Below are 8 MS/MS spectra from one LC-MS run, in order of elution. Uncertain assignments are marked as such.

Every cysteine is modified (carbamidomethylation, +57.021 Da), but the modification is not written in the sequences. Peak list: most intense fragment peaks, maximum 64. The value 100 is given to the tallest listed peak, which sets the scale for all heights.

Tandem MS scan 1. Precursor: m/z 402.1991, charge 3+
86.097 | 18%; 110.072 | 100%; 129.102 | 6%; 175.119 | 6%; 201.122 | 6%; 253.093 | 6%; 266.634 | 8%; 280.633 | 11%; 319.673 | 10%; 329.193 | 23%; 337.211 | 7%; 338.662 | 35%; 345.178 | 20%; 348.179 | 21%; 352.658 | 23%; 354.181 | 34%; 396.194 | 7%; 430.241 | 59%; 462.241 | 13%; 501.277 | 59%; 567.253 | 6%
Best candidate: GSHDIGHATGPR [0.99]
Labelled peaks:
175.119,y1
329.193,y3
430.241,y4
501.277,y5
319.673,y6^2
348.179,y7^2
462.241,y9^2
354.181,y10^3
567.253,b6
352.658,b7^2
396.194,precursor-H2O^3
253.093,int HD
86.097,Imm-L/I
110.072,Imm-H

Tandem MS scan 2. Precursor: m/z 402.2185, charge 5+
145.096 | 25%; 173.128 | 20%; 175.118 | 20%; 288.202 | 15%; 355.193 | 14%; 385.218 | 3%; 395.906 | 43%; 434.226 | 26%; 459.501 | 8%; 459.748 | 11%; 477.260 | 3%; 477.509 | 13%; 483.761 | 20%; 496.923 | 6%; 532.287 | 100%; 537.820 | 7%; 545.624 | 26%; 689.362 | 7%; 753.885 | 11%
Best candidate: TASLKEGEKPVFYRPER [0.90]
Labelled peaks:
175.118,y1
434.226,y6^2
483.761,y7^2
532.287,y8^2
355.193,y8^3
689.362,y11^2
753.885,y12^2
545.624,y13^3
145.096,a2

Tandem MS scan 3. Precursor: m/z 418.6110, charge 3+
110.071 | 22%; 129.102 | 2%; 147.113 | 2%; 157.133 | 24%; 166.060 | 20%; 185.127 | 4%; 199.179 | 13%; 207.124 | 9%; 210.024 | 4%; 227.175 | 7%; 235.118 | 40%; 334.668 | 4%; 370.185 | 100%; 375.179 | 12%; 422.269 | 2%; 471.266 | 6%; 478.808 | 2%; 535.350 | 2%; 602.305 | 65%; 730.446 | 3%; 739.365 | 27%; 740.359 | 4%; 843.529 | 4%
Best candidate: ALLLLDKAGVIK [0.90]
Labelled peaks:
147.113,y1
730.446,y7
843.529,y8
422.269,y8^2
478.808,y9^2
535.350,y10^2
185.127,b2
129.102,y1-H2O
157.133,a2

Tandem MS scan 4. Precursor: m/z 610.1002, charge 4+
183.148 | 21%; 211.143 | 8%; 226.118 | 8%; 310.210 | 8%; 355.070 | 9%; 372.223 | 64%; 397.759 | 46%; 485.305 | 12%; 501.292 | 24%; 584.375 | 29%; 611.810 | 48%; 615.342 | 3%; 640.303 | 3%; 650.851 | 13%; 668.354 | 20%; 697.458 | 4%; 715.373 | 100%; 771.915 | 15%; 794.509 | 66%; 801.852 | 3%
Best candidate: KAVAAIEAGRFDAEITPIVLPQK [0.90]
Labelled peaks:
372.223,y3
485.305,y4
584.375,y5
697.458,y6
794.509,y7
397.759,y7^2
650.851,b13^2
715.373,b14^2
771.915,b15^2
183.148,int PI-CO
211.143,int PI
226.118,int PQ
310.210,int PIV

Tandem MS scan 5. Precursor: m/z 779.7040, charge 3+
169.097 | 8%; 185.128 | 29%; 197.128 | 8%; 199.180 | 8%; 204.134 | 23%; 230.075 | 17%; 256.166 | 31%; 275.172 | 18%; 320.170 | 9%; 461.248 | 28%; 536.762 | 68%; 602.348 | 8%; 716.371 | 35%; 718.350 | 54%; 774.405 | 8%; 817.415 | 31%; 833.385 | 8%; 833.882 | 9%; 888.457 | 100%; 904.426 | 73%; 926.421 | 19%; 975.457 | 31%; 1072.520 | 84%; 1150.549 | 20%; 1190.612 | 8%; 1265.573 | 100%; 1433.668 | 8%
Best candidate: YRPALDTAFDDPAWEQWAGK [0.99]
Labelled peaks:
204.134,y2
275.172,y3
461.248,y4
718.350,y6
904.426,y7
975.457,y8
1072.520,y9
536.762,y9^2
320.170,b2
716.371,b6
817.415,b7
888.457,b8
1150.549,b10
1265.573,b11
1433.668,b13
169.097,int PA
185.128,int AL

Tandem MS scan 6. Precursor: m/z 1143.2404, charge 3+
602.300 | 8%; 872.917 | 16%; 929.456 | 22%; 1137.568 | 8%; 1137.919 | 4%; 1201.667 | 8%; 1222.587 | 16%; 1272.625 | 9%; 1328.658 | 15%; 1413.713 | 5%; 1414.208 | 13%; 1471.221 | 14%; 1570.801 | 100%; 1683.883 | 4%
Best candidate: MLNKDGILVSASCSMHLPEDDLNNILLTSAR [0.60]
Labelled peaks:
1570.801,y14
1683.883,y15
1222.587,y22^2
1328.658,y24^2
1413.713,y26^2
1471.221,y27^2
602.300,b5
872.917,b16^2
929.456,b17^2
1137.568,precursor-NH3^3
1414.208,y26^2 isotope

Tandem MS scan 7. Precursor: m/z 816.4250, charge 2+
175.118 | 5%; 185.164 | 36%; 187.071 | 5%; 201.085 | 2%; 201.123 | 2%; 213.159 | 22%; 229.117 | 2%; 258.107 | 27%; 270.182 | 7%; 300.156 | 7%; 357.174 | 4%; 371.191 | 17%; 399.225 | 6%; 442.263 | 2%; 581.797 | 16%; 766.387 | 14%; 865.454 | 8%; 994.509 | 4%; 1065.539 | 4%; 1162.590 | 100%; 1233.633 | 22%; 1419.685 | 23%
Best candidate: VLGEAPAEVFAMIER [0.99]
Labelled peaks:
175.118,y1
766.387,y6
865.454,y7
994.509,y8
1065.539,y9
1162.590,y10
581.797,y10^2
1233.633,y11
1419.685,y13
213.159,b2
270.182,b3
399.225,b4
185.164,a2
187.071,int GE
201.085,int EA
201.123,int EV-CO
229.117,int EV
258.107,int GEA
300.156,int LGE
371.191,int LGEA

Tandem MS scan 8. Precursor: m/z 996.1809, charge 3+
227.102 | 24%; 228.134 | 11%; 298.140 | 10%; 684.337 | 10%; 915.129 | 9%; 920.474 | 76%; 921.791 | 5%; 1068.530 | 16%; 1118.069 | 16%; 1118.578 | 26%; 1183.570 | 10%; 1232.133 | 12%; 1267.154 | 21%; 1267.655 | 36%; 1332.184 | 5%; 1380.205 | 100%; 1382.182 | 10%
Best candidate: NIPEANLNNILDRVGAVDGDIVFFGADK [0.60]
Labelled peaks:
684.337,y6
1068.530,y10
1183.570,y11
1118.069,y21^2
1267.154,y24^2
1380.205,y26^2
920.474,y26^3
228.134,b2
227.102,int PE
298.140,int PEA
1118.578,y21^2 isotope
1267.655,y24^2 isotope

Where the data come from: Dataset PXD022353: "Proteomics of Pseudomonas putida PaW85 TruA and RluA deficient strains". organism=Pseudomonas putida KT2440. Cells grown in M9 glucose + casamino acids to mid-log (OD580 ~1.0); whole-cell proteome trypsin digested; label-free LC-MS/MS on Agilent 1200 nanoLC with LTQ Orbitrap XL; MaxQuant/Perseus quantification. Sample details: strain: PaW85 (KT2440 isogenic); material: whole cells; genotype: rluA deletion; medium: M9 glucose + casamino acids; time: mid-log phase. Enzyme: trypsin. MS used: LTQ Orbitrap XL.